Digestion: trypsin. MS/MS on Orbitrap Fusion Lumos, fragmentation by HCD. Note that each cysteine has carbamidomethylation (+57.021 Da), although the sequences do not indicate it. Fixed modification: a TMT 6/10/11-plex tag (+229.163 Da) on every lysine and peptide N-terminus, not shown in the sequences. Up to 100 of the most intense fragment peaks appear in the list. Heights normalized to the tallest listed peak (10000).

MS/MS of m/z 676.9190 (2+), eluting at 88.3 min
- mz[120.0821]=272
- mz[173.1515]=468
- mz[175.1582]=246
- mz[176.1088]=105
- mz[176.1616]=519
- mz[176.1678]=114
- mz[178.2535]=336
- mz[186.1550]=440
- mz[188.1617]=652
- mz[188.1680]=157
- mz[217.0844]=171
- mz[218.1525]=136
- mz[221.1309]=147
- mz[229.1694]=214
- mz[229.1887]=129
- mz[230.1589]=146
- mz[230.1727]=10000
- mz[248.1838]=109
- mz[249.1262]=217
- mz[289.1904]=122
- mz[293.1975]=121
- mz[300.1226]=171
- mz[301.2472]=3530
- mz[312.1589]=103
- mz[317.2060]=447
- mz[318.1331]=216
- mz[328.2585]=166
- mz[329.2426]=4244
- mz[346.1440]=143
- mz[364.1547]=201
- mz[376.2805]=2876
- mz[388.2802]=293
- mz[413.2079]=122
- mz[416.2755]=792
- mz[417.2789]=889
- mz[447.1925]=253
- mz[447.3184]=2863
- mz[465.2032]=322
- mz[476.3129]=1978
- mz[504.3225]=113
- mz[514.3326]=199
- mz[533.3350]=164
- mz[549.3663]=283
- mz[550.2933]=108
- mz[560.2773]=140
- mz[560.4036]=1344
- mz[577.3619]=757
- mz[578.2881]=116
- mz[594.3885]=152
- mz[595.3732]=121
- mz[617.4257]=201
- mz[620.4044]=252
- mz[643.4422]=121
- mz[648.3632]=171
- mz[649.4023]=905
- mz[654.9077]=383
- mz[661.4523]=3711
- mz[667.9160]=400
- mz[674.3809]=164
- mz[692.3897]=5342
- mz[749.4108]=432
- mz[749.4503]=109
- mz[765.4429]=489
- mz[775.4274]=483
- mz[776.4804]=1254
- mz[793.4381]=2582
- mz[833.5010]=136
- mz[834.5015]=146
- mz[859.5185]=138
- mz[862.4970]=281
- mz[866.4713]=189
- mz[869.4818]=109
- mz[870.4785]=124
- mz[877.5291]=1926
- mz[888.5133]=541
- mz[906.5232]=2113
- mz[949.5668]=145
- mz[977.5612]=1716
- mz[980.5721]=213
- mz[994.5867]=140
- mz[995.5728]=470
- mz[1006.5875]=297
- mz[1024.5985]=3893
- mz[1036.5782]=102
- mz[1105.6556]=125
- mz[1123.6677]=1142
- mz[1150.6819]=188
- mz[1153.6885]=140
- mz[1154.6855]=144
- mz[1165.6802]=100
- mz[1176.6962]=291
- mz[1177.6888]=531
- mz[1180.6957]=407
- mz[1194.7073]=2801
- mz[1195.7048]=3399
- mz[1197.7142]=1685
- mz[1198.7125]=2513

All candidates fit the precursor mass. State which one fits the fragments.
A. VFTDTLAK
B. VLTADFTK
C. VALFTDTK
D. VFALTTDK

VFTDTLAK (A). Matched fragment ions of the b and y series: 14 for A, 4 for B, 4 for C and 6 for D.

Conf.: 99%
Marked peaks:
y(1) +K 376.2805
y(2) +A 447.3184
y(3) +L 560.4036
y(4) +T 661.4523
y(5) +D 776.4804
y(6) +T 877.5291
y(7) +F 1024.5985
b(1) +V 329.2426
b(2) +F 476.3129
b(3) +T 577.3619
b(4) +D 692.3897
b(5) +T 793.4381
b(6) +L 906.5232
b(7) +A 977.5612
y(4)-H2O 643.4422
y(6)-H2O 859.5185
y(7)-H2O 1006.5875
b(4)-H2O 674.3809
b(5)-H2O 775.4274
b(6)-H2O 888.5133
a(1) 301.2472
a(3) 549.3663
a(5) 765.4429
a(7) 949.5668
precursor-H2O^2+ 667.9160
internal-TD 217.0844
internal-FT-CO 221.1309
internal-FT 249.1262
internal-TDT-H2O 300.1226
internal-TDT 318.1331
internal-FTD-H2O 346.1440
internal-FTD 364.1547
internal-FTDT 465.2032
F immonium 120.0821
whole tag 230.1727